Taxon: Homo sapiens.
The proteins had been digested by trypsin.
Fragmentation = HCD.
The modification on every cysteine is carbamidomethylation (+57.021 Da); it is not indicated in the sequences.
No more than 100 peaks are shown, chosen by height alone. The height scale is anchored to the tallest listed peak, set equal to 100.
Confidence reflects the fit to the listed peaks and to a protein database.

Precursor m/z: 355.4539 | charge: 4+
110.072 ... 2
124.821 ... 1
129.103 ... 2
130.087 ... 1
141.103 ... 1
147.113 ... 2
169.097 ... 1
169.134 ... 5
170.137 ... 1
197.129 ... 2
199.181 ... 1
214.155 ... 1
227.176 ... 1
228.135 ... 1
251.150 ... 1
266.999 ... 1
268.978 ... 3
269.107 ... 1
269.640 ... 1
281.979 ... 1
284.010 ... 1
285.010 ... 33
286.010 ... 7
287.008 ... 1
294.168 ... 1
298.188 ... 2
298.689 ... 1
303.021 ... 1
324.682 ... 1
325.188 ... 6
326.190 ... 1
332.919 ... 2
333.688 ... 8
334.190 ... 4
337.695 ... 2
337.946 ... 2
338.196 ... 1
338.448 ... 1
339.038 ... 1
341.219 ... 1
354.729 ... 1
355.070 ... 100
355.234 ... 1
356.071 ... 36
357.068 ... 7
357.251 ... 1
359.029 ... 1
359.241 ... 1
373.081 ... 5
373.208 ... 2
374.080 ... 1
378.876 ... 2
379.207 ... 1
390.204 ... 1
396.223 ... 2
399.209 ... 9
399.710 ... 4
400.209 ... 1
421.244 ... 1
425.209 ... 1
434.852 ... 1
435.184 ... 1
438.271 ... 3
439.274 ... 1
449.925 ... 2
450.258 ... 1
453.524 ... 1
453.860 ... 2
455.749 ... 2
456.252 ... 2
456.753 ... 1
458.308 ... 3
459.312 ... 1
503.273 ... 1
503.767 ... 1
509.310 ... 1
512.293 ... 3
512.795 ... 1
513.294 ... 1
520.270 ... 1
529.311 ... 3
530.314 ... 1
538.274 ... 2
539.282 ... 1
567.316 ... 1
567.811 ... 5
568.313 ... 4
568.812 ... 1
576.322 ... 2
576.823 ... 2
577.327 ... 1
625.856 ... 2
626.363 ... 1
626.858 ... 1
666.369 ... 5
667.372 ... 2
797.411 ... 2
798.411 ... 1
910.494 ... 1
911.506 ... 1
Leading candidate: APVQLLMHRPEK
Confidence: near certain, 99%
Mods: none
Calculated monoisotopic mass: 1417.7864 Da
Precursor mass error: +0.1 ppm
Share of listed intensity explained: 31%
Cleavages seen: 10 of 11
Protein match: Protein Largen (PRR16, Q569H4)
Position in protein: 182-193
Organism: Homo sapiens
Measured neutral mass: 1417.786 Da
Marked peaks: y6++ (399.209), y5++ (333.688), int. PVQ (325.188), y9-NH3++ (567.811), y5 (666.369), y6++ isotope (399.710), y9-NH3++ isotope (568.313), y5++ isotope (334.190), y8++ (512.293), int. PVQL (438.271), y4 (529.311), y7++ (455.749), y11++++ isotope (337.946), y6 (797.411), y9++ (576.322), y11++++ (337.695), y5 isotope (667.372), y9++ isotope (576.823), y10++ (625.856), y1-H2O (129.103), y11+++ (449.925), b4 (396.223), y7++ isotope (456.252), Imm-H (110.072), y1 (147.113), y3 (373.208), y6++ 2nd isotope (400.209), y11++++ 2nd isotope (338.196), y7 (910.494), y8++ isotope (512.795), a2 (141.103), y9-H2O++ (567.316), y6 isotope (798.411), int. PVQ isotope (326.190), y11+++ isotope (450.258), y10++ isotope (626.363), int. QLL (355.234), b5 (509.310), b2 (169.097), y4 isotope (530.314), int. PVQL isotope (439.274), y8++ 2nd isotope (513.294), y9-NH3++ 2nd isotope (568.812), y1-NH3 (130.087), y7++ 2nd isotope (456.753), int. MHR (425.209), y9++ 2nd isotope (577.327), int. VQL (341.219), y6-H2O++ (390.204), y11++++ 3rd isotope (338.448), y5-H2O++ (324.682)